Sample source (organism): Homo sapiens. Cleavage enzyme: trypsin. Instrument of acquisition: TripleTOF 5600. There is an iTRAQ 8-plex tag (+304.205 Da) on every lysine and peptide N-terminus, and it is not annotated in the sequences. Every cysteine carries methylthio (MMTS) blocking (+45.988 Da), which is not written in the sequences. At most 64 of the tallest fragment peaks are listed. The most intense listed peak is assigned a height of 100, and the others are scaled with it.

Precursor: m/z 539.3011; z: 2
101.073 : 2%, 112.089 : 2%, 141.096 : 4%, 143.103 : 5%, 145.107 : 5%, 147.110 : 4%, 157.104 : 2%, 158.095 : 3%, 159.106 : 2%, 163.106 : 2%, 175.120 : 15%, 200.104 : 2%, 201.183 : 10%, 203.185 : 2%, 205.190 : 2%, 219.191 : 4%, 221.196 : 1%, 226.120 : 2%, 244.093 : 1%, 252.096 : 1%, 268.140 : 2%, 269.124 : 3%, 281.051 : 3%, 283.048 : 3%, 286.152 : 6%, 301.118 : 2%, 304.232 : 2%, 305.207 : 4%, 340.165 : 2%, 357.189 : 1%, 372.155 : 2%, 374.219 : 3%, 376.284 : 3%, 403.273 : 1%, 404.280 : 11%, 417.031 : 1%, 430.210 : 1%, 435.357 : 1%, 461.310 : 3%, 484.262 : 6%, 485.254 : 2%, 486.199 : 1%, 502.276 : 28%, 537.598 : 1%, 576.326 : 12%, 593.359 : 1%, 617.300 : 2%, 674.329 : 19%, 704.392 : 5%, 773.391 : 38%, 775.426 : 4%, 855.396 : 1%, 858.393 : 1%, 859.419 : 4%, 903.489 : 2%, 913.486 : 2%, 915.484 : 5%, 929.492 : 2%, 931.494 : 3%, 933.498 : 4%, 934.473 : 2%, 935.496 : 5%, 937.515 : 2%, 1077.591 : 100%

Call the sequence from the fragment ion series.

The neutral mass of the precursor (m/z 539.3011, 2+) is 1076.588 Da.

The y-ion series, read from the C-terminus, with a start of 19.018 (water plus a proton):
y1 175.120: +156.102 = R
y3 374.219: +199.099 = tentatively A + Q, order unknown
y4 502.276: +128.057 = Q
y5 617.300: +115.024 = D
y6 674.329: +57.029 = G
What remains between the final y ion and the whole peptide (MH+)? 403.27 = V with the terminal +304.21

b ladder, starting at 1.007 for a proton, read from the N-terminus:
b1 404.280: +403.273 = V with the terminal +304.21
b2 461.310: +57.030 = G
b3 576.326: +115.016 = D
b4 704.392: +128.066 = Q
b5 775.426: +71.034 = A
b6 903.489: +128.063 = Q
The gap from the last b ion to the whole peptide (MH+, less water) is 156.10, which corresponds to R

Peptide: VGDQAQR | calculated mass: 1076.588 Da.

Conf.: 0.99
Explained peaks: Imm-Q 101.073 | Imm-R-NH3 112.089 | y1-NH3 158.095 | y1 175.120 | y2-NH3 286.152 | int. GDQ 301.118 | y3-NH3 357.189 | int. GDQA 372.155 | y3 374.219 | a1 376.284 | b1 404.280 | b2 461.310 | y4-H2O 484.262 | y4-NH3 485.254 | y4 502.276 | b3 576.326 | y5 617.300 | y6 674.329 | b4 704.392 | b5 775.426 | b6 903.489